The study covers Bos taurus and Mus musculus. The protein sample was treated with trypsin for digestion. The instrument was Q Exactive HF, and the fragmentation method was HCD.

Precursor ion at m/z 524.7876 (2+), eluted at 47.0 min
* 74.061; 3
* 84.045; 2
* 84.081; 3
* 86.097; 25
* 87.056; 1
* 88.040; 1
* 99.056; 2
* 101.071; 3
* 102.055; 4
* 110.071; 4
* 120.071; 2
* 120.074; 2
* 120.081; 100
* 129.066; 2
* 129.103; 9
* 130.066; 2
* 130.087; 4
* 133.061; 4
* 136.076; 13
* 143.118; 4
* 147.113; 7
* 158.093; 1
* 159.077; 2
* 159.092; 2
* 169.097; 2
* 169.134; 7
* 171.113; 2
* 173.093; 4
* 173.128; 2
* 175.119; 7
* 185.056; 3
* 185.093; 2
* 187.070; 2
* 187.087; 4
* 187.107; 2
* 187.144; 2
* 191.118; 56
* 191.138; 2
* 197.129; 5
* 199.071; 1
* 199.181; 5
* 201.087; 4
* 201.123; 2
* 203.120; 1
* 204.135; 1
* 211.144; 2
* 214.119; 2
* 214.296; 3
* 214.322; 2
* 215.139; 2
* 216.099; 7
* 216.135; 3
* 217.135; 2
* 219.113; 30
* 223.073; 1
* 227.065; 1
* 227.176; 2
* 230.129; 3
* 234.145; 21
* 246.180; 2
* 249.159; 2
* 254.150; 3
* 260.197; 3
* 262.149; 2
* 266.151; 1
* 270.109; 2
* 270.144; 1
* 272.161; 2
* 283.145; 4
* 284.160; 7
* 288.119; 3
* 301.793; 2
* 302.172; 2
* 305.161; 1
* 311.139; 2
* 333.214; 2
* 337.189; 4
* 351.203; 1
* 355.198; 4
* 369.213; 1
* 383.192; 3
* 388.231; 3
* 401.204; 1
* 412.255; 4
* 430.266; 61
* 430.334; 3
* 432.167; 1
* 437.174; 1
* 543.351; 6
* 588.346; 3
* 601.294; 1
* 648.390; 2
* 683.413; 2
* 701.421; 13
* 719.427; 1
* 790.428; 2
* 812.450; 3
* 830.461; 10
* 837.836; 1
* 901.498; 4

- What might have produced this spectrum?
  FAEGTLPVSK (prob. 99%)

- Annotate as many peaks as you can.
  F immonium at 120.081, y4 at 430.266, a2 at 191.118, b2 at 219.113, L/I immonium at 86.097, y2 at 234.145, y7 at 701.421, y8 at 830.461, y1-H2O at 129.103, internal PVS at 284.160, y1 at 147.113, internal PV-CO at 169.134, y5 at 543.351, internal PV at 197.129, y4-H2O at 412.255, E immonium at 102.055, y9 at 901.498, internal AE at 201.087, y1-NH3 at 130.087, internal AE-CO at 173.093, y8-H2O at 812.450, T immonium at 74.061, K-NH3 immonium at 84.081, y2-H2O at 216.135, internal GTL-H2O at 254.150, internal EGT at 288.119, internal EGT-H2O at 270.109, internal TL-CO at 187.144, y3 at 333.214, internal GT at 159.077, internal VS at 187.107, E-H2O immonium at 84.045, internal VS-H2O at 169.097, y7-H2O at 683.413, internal LP at 211.144, internal EG at 187.070, internal GTL at 272.161, internal TL at 215.139, b6-H2O at 601.294, internal GTLP at 369.213, internal EGTL at 401.204, internal PVS-H2O at 266.151

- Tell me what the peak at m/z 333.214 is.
  m/z 333.214 is assigned as y3, that is, the last 3 residues (VSK), charge 1+.

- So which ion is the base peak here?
  m/z 120.081 is F immonium: the immonium ion of phenylalanine.

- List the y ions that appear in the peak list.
  y1, y2, y3, y4, y5, y7, y8 and y9.